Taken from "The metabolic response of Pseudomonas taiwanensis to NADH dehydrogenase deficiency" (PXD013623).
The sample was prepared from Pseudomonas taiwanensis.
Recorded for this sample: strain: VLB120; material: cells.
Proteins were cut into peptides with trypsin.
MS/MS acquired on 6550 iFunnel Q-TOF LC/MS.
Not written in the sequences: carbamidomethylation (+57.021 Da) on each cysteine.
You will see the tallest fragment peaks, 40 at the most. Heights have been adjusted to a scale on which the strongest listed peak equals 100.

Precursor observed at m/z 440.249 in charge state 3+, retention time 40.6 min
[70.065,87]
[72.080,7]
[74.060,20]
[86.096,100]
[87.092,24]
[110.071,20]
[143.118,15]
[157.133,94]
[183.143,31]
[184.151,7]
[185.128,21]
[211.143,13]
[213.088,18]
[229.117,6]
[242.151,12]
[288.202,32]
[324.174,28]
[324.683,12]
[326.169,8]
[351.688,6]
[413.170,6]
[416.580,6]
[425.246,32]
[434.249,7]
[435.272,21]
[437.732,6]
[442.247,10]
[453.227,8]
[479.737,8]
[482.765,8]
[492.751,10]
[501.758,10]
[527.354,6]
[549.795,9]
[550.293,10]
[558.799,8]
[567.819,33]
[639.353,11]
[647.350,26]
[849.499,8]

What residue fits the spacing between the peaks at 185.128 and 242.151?
Gap 57.023: glycine (G), residue mass 57.021.

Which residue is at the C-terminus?
R, arginine.

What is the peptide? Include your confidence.
AIGLDPLVHDIR (very high)

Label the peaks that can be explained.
[(70.065, "Imm-P"), (72.080, "Imm-V"), (86.096, "Imm-L/I"), (110.071, "Imm-H"), (157.133, "a2"), (185.128, "b2"), (211.143, "int PL"), (213.088, "int DP"), (229.117, "int LD"), (242.151, "b3"), (288.202, "y2"), (326.169, "int LDP"), (425.246, "y7++"), (434.249, "p-H2O+++"), (482.765, "y8++"), (567.819, "y10++"), (639.353, "y5"), (849.499, "y7")]

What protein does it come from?
Glycine--tRNA ligase alpha subunit (glyQ, A0ABR6V6D1), residues 106 to 117.

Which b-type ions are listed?
b2 and b3.

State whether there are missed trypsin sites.
Zero.

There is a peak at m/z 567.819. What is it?
m/z 567.819, ion y10++, the last 10 residues (GLDPLVHDIR), charge 2+.